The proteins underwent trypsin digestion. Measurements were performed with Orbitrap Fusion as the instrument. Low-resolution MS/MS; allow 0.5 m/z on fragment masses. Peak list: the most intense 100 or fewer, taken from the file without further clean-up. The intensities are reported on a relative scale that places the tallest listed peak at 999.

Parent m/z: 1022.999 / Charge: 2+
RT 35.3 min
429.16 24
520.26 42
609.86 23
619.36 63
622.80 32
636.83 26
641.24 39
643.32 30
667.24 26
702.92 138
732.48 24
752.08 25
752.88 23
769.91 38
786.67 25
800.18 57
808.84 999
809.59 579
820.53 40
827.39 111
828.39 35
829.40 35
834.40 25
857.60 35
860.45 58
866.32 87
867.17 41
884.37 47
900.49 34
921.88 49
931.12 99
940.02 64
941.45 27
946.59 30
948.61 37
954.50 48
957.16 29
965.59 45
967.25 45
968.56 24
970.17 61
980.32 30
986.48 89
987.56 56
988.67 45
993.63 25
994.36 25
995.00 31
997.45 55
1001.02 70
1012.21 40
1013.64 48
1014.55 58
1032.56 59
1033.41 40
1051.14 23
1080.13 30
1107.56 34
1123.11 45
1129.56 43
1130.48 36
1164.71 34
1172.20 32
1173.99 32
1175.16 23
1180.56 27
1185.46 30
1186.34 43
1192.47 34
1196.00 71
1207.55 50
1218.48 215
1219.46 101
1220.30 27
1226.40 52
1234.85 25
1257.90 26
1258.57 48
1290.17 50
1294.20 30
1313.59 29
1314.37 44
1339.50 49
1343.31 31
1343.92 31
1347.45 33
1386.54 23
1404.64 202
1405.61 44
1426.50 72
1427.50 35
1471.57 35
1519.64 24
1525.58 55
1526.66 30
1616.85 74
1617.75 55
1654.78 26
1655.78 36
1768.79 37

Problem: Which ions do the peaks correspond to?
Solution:
520.26: y4
619.36: y5 +V
732.48: y6 +I
860.45: y7 +K
1032.56: y9 +GD
1218.48: y10 +W
1404.64: y12 +GE
702.92: y12++
1519.64: y13 +D
1616.85: y14 +P
808.84: y14++
866.32: y15++ +D
931.12: y16++ +E
429.16: b4
641.24: b6 +PD
827.39: b8 +GE
1185.46: b11 +WGD
1313.59: b12 +K
1426.50: b13 +I
1525.58: b14 +V
1654.78: b15 +E
828.39: b8 isotope
1033.41: y9 isotope
1219.46: y10 isotope
1405.61: y12 isotope
1427.50: b13 isotope
1526.66: b14 isotope
1617.75: y14 isotope

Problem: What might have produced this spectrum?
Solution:
#1 ALEDPDGEWGDKIVELMK, 0.99

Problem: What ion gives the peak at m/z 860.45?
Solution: m/z 860.45 is labelled y7, which refers to the last 7 residues (KIVELMK), charge 1+.

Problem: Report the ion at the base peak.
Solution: Peak at m/z 808.84, assigned y14++: the last 14 residues (PDGEWGDKIVELMK), charge 2+.